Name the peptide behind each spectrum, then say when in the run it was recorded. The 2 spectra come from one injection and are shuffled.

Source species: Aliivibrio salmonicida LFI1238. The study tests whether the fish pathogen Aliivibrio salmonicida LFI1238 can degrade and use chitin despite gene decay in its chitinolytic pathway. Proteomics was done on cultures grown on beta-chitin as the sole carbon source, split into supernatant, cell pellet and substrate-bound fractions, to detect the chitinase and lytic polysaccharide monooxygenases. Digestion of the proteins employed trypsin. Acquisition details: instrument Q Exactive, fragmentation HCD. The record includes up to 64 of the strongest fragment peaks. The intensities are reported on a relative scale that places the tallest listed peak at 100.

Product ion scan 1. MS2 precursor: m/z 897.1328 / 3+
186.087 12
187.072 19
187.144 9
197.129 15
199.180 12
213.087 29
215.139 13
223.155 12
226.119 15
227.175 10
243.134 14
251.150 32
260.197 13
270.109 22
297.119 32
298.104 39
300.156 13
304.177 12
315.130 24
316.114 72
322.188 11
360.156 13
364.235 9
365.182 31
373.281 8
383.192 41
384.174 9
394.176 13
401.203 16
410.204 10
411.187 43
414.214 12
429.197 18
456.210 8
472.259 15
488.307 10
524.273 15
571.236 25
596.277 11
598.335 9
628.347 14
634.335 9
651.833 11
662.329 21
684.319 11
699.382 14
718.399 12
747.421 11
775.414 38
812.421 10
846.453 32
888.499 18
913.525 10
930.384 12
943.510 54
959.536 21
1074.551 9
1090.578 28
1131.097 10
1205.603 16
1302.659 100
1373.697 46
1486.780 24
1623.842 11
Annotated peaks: 260.20 y(2) +IK, 373.28 y(3) +L, 187.14 y(3)^2, 488.31 y(4) +D, 718.40 y(6) +TE, 846.45 y(7) +Q, 943.51 y(8) +P, 472.26 y(8)^2, 1090.58 y(9) +F, 1205.60 y(10) +D, 1302.66 y(11) +P, 651.83 y(11)^2, 1373.70 y(12) +A, 1486.78 y(13) +L, 1623.84 y(14) +H, 812.42 y(14)^2, 1074.55 y(18)^2, 1131.10 y(19)^2 +L, 187.07 b(2) +EG, 316.11 b(3) +Q(+0.98), 429.20 b(4) +I, 298.10 b(3)-18, 411.19 b(4)-18, 524.27 b(5)-18, 401.20 a(4), 199.18 internal-IL-28, 213.09 internal-PD, 215.14 internal-Q(+0.98)I-28, 223.16 internal-LH-28, 226.12 internal-PQ, 227.18 internal-IL, 243.13 internal-Q(+0.98)I, 251.15 internal-LH, 300.16 internal-GQ(+0.98)I, 322.19 internal-HLA, 360.16 internal-PDF, 364.24 internal-LHL, 414.21 internal-YLH, 456.21 internal-PQTE, 571.24 internal-PQTED, 684.32 internal-PQTEDL
Putative peptide: EGQ(+0.98)ILFTYLHLAPDFPQTEDLIK (confidence 95%)
tR = 63.0 min

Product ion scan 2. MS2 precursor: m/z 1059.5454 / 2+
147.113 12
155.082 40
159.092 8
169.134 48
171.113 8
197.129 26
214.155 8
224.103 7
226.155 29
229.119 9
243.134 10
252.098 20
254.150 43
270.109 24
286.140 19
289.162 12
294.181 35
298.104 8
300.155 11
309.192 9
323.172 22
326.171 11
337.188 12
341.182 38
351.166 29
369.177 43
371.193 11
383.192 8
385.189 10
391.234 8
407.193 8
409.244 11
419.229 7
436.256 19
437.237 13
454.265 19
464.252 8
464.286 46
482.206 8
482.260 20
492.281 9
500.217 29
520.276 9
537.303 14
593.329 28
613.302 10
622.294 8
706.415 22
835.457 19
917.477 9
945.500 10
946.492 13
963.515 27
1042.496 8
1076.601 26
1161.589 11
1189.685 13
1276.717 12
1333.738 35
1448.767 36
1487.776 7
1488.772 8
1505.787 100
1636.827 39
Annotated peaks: 147.11 y(1) +K, 294.18 y(2) +F, 464.29 y(4) +GL, 593.33 y(5) +E, 706.42 y(6) +L, 835.46 y(7) +E, 963.52 y(8) +Q, 1076.60 y(9) +I, 1189.69 y(10) +I, 1276.72 y(11) +S, 1333.74 y(12) +G, 1448.77 y(13) +N(+0.98), 1505.79 y(14) +G, 1636.83 y(15) +M, 229.12 b(2) +LD, 286.14 b(3) +G, 383.19 b(4) +P, 482.26 b(5) +V, 613.30 b(6) +M, 1042.50 b(11), 946.49 y(8)-17, 1487.78 y(14)-18, 1488.77 y(14)-17, 464.25 b(5)-18, 454.27 a(5), 155.08 internal-GP, 169.13 internal-PV-28, 171.11 internal-GL, 197.13 internal-PV, 243.13 internal-EL, 254.15 internal-GPV, 270.11 internal-DGP, 300.16 internal-LEG, 369.18 internal-DGPV, 371.19 internal-IQE, 385.19 internal-GPVM, 500.22 internal-PVMGN(+0.98)
Putative peptide: LDGPVMGN(+0.98)GSIIQELEGLFK (confidence 99%)
tR = 77.6 min